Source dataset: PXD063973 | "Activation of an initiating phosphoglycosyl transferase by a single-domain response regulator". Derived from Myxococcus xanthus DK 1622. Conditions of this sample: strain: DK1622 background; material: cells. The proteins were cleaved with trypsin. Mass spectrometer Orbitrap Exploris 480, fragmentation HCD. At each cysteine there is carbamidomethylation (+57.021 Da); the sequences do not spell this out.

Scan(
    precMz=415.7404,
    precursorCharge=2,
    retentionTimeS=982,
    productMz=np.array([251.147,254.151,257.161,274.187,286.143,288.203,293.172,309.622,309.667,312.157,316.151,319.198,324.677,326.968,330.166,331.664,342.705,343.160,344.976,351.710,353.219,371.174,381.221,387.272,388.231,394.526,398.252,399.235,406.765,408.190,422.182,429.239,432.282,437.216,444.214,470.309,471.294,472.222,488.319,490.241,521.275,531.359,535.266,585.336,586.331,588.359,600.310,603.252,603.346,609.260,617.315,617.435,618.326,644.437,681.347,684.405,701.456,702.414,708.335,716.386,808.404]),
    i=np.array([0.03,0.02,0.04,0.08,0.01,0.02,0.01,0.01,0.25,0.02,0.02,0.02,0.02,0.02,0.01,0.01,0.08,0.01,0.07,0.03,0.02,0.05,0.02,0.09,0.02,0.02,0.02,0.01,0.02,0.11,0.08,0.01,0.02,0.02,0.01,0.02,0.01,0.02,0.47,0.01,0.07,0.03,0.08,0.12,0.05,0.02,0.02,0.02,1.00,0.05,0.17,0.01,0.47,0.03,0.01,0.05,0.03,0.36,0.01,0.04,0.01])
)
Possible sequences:
* GAVDTLVR, probability 0.99
Modified residues: none
Monoisotopic mass: 829.4658 Da
Bonds covered: 5 of 7
Protein match: 6,7-dimethyl-8-ribityllumazine synthase (ribH, Q1D349)
Organism: Myxococcus xanthus
Precursor neutral mass: 829.466 Da
Order taken from the database: G1-A2, V7-R8
Ion assignments:
  257.161 y2-NH3
  274.187 y2
  293.172 y5-H2O^2
  312.157 DTL-H2O internal
  316.151 VDT internal
  330.166 DTL internal
  342.705 y6-H2O^2
  343.160 b4
  351.710 y6^2
  387.272 y3
  470.309 y4-H2O
  471.294 y4-NH3
  488.319 y4
  585.336 y5-H2O
  603.346 y5
  684.405 y6-H2O
  702.414 y6